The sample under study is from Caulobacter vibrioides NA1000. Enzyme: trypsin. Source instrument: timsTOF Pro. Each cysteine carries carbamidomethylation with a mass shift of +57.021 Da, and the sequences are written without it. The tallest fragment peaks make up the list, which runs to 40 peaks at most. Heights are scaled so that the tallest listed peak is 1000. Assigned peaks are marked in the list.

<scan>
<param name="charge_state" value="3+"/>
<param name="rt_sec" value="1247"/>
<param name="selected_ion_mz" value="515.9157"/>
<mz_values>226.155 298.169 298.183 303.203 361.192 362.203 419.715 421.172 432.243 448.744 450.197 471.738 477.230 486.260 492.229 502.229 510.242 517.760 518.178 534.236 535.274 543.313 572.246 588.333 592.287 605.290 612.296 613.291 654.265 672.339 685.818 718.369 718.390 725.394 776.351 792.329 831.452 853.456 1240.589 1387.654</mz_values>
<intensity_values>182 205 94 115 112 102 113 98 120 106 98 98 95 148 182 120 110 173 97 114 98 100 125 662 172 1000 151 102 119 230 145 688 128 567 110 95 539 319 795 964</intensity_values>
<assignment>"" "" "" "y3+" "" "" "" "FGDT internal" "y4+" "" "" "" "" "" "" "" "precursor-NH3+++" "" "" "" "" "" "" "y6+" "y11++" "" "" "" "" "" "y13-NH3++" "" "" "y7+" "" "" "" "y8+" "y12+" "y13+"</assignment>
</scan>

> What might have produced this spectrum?
SAFGDTNQHGVEGVK
Reliability: confident, 99%

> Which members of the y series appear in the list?
y3, y4, y6, y7, y8, y11, y12 and y13.

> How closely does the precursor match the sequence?
With a calculated m/z of 515.9146, the error comes to +2.2 ppm.